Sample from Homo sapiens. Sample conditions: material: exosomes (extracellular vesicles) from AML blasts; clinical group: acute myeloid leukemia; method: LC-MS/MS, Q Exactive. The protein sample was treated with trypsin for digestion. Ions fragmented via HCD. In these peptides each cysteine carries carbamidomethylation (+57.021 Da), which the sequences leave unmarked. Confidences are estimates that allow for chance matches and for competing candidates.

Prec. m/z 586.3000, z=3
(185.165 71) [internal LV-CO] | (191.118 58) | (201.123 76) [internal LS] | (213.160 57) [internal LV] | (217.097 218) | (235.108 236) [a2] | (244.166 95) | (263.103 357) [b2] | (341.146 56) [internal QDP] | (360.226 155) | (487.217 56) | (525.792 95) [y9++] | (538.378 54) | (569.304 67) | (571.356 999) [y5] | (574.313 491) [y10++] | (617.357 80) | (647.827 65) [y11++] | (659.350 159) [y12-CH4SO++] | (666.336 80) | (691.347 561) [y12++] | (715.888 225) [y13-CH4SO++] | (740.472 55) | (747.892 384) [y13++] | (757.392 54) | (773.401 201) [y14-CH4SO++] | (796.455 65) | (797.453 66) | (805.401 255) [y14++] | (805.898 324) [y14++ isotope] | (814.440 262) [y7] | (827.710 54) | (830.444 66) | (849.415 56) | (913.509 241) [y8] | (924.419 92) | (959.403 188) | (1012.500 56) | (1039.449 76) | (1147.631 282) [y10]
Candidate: FDLSM[+15.9949]PHVQDPSLVR (confidence 0.99)
Mods: oxidation on M5
Error: +9.5 ppm
Bonds covered: 9 of 14
Taxon: Homo sapiens
Residues the ladder does not order: Q9-D10, P11-R15